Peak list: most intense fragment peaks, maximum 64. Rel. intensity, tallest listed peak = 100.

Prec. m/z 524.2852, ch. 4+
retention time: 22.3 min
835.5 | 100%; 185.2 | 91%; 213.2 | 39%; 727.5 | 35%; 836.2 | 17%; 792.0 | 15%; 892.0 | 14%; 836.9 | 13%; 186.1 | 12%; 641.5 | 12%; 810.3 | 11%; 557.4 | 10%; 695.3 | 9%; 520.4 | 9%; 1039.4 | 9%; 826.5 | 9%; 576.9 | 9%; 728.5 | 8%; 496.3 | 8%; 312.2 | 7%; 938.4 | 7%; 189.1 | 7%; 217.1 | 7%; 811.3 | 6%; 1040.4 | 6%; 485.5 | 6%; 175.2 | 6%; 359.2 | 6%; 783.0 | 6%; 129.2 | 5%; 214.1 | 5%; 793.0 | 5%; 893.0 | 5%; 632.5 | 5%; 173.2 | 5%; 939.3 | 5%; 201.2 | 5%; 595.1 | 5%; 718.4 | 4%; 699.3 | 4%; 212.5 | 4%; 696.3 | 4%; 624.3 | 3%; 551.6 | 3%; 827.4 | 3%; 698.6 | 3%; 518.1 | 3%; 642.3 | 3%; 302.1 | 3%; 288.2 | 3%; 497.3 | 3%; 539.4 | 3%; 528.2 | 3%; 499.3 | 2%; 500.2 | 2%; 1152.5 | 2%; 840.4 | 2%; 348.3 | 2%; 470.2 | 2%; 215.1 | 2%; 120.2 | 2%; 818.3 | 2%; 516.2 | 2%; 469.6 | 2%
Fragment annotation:
y1+ +R 175.2
y2+ +L 288.2
y3+ +A 359.2
y4+ +H 496.3
y5+ +Q 624.3
y6+ +A 695.3
y7+ +D 810.3
y8+ +K 938.4
y9+ +T 1039.4
y9++ 520.4
y10+ +L 1152.5
y10++ 576.9
y13++ +GDE 727.5
y14++ +E 792.0
y15++ +S 835.5
y15+++ 557.4
y16++ +I 892.0
b2+ +VI 213.2
b3+ +V 312.2
y15-H2O++ 826.5
a2+ 185.2
y11++ or b6+ 641.5
y4+ isotope 497.3
y6+ isotope 696.3
y7+ isotope 811.3
y8+ isotope 939.3
y9+ isotope 1040.4
Best candidate: VIVISEGDELTKDAQHALR
Conf.: 99%
Close rivals: none found
Formula: C90H152N26O31; Mass error: +0.0 ppm; Explained intensity: 72%; Cleavages seen: 15 of 18; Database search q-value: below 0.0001; Protein's organism: Drosophila melanogaster

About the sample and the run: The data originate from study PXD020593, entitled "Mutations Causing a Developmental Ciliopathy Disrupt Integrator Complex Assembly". Species in the dataset: Drosophila melanogaster and Homo sapiens. The sample: strain: S2. Peptides were produced with trypsin as the protease. Data acquired on Orbitrap Fusion. Low-resolution MS/MS; allow 0.5 m/z on fragment masses.